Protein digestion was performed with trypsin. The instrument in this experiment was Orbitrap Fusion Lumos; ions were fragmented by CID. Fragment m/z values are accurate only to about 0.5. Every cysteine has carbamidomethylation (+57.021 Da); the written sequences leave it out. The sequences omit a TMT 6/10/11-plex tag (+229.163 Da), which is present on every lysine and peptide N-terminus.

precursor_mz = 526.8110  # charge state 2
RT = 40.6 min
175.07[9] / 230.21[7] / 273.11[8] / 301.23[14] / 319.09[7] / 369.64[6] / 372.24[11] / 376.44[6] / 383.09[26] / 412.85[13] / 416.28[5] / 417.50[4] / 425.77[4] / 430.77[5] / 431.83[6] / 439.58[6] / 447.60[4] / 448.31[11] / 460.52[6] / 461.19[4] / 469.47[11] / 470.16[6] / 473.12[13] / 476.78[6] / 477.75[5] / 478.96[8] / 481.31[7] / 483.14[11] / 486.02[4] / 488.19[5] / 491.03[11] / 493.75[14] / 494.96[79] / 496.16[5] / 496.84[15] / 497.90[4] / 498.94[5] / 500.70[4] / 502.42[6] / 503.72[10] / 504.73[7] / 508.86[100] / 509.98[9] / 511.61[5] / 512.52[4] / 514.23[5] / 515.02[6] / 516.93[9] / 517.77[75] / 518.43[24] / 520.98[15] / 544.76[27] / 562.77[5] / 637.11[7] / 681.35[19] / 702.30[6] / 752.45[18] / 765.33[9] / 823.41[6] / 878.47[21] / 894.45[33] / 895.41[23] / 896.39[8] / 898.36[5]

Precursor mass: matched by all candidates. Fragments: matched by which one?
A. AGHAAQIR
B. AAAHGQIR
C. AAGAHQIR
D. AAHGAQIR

D = AAHGAQIR. b and y ions with a match: 12 for A, 14 for B, 14 for C and 16 for D.

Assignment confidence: strong, 95%
Peak assignments: 175.07 y1, 273.11 a1 or y5++, 301.23 b1, 372.24 b2, 416.28 y3, 470.16 y4-NH3, 481.31 a3, 517.77 prec-H2O++, 681.35 y6, 752.45 y7, 765.33 b6, 878.47 b7